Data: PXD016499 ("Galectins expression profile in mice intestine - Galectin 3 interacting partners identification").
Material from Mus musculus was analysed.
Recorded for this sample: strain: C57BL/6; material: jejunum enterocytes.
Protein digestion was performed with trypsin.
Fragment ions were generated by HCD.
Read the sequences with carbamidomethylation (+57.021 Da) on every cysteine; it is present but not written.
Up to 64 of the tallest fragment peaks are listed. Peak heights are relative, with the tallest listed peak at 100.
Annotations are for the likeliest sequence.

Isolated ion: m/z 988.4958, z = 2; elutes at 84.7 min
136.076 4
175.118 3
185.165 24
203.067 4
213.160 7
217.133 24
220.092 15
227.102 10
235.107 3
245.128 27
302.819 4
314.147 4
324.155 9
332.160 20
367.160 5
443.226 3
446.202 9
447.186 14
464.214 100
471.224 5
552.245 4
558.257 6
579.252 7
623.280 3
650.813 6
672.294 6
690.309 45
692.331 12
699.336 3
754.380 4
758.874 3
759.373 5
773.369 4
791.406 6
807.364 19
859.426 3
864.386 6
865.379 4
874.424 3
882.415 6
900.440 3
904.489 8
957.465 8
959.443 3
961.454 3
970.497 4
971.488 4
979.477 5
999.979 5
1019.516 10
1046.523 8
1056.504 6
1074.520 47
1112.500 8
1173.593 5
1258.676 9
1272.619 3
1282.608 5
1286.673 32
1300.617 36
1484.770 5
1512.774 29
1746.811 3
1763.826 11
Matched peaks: 220.092 (y2 +SN); 367.160 (y3 +F); 464.214 (y4 +P); 690.309 (y6 +PE); 900.440 (y8 +PL); 957.465 (y9 +G); 1763.826 (y16); 882.415 (y16^2); 213.160 (b2 +VI); 791.406 (b7); 904.489 (b8 +L); 1019.516 (b9 +D); 1173.593 (b11 +GP); 1286.673 (b12 +L); 1512.774 (b14 +PE); 203.067 (y2-NH3); 446.202 (y4-H2O); 447.186 (y4-NH3); 672.294 (y6-H2O); 1746.811 (y16-NH3); 185.165 (a2); 1258.676 (a12); 1484.770 (a14); 979.477 (precursor-H2O^2); 217.133 (PF-CO internal); 227.102 (PE internal); 235.107 (FS internal); 245.128 (PF internal); 314.147 (PFS-H2O internal); 324.155 (PEP internal); 332.160 (PFS internal); 471.224 (PEPF internal); 558.257 (PEPFS internal); 579.252 (PSQEH internal); 692.331 (PSQEHL internal)
Top hit: VIPSQEHLDGPLPEPFSN
Certainty: 0.99
Other possibilities: none
Calculated mass: 1974.9687 Da | Matched intensity: 70% | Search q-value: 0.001 | Protein's organism: Mus musculus | Order taken from the database: V1-I2, P3-H7, P13-E14, S17-N18